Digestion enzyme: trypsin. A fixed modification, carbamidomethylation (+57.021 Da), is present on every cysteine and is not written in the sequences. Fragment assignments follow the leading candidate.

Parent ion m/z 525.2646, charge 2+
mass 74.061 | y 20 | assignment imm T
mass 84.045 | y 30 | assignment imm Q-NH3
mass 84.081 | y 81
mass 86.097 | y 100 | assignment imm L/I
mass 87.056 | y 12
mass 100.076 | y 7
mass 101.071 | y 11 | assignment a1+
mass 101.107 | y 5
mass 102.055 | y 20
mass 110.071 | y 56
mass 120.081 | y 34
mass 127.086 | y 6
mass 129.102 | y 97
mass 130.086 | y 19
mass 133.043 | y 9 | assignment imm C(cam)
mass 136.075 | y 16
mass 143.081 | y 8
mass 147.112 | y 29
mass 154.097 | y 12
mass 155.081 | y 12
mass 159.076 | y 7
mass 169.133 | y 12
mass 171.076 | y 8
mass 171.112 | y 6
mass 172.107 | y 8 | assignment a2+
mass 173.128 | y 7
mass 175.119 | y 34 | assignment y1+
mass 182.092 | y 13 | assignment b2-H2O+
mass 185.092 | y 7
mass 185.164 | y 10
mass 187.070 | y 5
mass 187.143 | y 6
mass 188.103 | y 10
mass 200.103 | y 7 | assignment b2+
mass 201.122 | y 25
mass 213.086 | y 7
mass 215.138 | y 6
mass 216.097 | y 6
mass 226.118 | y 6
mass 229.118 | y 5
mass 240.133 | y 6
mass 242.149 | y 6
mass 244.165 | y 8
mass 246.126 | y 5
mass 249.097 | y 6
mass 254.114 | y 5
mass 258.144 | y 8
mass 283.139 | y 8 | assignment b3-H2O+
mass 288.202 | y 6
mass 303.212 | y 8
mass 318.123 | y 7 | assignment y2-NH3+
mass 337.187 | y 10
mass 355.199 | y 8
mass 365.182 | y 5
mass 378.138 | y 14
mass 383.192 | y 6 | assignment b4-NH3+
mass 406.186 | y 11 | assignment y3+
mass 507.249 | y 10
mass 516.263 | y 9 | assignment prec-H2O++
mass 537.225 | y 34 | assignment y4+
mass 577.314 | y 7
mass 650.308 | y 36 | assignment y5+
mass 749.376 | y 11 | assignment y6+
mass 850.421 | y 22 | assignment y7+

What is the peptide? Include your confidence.
QATVIMACR
Chance of being right: 0.99

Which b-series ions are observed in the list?
b2.